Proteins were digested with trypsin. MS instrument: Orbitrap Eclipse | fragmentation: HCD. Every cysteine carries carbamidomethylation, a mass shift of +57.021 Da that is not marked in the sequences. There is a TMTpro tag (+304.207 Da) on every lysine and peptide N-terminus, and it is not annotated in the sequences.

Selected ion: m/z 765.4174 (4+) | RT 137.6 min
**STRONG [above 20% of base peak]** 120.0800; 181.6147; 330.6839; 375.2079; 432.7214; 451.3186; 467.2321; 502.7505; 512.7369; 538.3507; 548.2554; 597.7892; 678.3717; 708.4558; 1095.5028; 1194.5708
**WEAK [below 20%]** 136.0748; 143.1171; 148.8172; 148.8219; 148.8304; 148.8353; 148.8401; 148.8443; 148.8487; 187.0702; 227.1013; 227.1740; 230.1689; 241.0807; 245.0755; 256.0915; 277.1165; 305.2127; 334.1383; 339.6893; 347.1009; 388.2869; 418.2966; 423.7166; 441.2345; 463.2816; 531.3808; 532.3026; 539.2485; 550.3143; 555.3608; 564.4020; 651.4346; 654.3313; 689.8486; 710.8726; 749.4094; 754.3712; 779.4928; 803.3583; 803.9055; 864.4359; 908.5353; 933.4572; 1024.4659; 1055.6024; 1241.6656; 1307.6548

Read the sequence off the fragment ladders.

With a charge of 4+, the precursor at m/z 765.4174 amounts to 3057.640 Da as a neutral molecule.

y series, read from the C-terminus, beginning at water plus a proton (19.018):
y1 451.3186: +432.3008 = K(+304.21)
y2 538.3507: +87.0321 = S
y3 651.4346: +113.0839 = L/I
y4 708.4558: +57.0212 = G
y5 779.4928: +71.0370 = A
y6 908.5353: +129.0425 = E
y7 1055.6024: +147.0671 = F
y 1241.6656: +186.0632 = maybe W, or A + D, or E + G; order not shown
Delta mass, final y ion to intact peptide (MH+): 1816.98 = an unresolved gap

b series, N-terminal residue first, counted from a proton (1.007):
b2 463.2816: +462.2743 = maybe A + S, or G + T, after taking off the terminal +304.21; order not shown
b3 550.3143: +87.0327 = S
b4 678.3717: +128.0574 = Q
b5 749.4094: +71.0377 = A
b6 864.4359: +115.0265 = D
b7 1024.4659: +160.0300 = C(+57.02)
b8 1095.5028: +71.0369 = A
b9 1194.5708: +99.0680 = V
b10 1307.6548: +113.0840 = L/I

Given the precursor mass, the b ion at 1307.6548 and the y ion at 1241.6656 break bonds that are 510.33 apart: an unresolved gap

Sequence with mass gaps: (462.2743 Da)SQADCAVL(510.33 Da)(186.0632 Da)FEAGLSK. Mass does not tell L from I, so L stands for either.

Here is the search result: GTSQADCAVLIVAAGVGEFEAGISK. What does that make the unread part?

462.2743 Da is [+304.2071]-GT, whose residues add up to 462.276.
510.33 Da is IVAAGV, whose residues add up to 510.317.
186.0632 Da is GE, whose residues add up to 186.064.
Calculated mass 3057.630 Da; observed 3057.640 Da.

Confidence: 0.99
Labelled peaks:
- y2, 538.3507
- y1, 451.3186
- y4, 708.4558
- immonium F, 120.0800
- b9, 1194.5708
- b8, 1095.5028
- b4, 678.3717
- y5, 779.4928
- b6, 864.4359
- cleaved tag, 305.2127
- b10, 1307.6548
- b7, 1024.4659
- y3, 651.4346
- b5, 749.4094
- b3, 550.3143
- b2, 463.2816
- y6, 908.5353
- internal GEF, 334.1383
- y9, 1241.6656
- y7, 1055.6024
- b3-H2O, 532.3026
- internal ADC, 347.1009